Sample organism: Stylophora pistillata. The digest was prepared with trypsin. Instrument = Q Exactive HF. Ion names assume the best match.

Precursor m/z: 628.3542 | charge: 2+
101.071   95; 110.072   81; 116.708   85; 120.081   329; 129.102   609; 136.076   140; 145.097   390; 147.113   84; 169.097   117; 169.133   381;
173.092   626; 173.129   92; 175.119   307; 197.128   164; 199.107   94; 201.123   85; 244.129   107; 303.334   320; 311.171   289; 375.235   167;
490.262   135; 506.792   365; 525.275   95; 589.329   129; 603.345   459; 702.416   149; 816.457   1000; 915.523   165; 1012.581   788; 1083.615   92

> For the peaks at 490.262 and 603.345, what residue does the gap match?
Gap: 113.083 | Match: leucine or isoleucine (L/I) | Residue mass: 113.084

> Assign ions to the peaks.
145.097 (a2), 169.097 (AP internal), 169.133 (PV-28 internal), 173.092 (b2), 173.129 (IS-28 internal), 175.119 (y1), 197.128 (PV internal), 201.123 (IS internal), 244.129 (b3), 311.171 (PVN internal), 375.235 (y3), 490.262 (y4), 506.792 (y9(2+)), 603.345 (y5), 702.416 (y6), 816.457 (y7), 915.523 (y8), 1012.581 (y9), 1083.615 (y10)

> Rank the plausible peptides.
* TAAPVNVLDISR (secure)

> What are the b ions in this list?
b2 and b3.